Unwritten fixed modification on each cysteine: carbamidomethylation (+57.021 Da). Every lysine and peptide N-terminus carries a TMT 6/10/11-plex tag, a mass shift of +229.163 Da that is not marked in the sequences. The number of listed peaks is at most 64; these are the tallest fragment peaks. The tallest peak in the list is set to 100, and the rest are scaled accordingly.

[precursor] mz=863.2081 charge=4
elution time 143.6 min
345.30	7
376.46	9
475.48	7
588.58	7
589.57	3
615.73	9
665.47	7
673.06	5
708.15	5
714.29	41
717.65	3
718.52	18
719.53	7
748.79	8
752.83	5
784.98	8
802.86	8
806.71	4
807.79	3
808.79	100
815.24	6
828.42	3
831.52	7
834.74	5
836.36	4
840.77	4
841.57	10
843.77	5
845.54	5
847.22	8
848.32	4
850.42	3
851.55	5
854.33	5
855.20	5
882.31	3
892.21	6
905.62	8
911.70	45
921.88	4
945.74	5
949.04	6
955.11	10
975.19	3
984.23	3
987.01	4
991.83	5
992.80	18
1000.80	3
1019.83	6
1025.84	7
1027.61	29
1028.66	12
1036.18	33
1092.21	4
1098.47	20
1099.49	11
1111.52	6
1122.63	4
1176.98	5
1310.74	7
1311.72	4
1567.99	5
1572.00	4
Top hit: none found
Neutral mass: 3448.803 Da

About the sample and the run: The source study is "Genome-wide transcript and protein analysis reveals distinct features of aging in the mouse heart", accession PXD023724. Species of origin: Mus musculus. The proteins underwent trypsin digestion. Setup: Orbitrap Fusion, CID. MS2 resolution: low (0.5 m/z tolerance).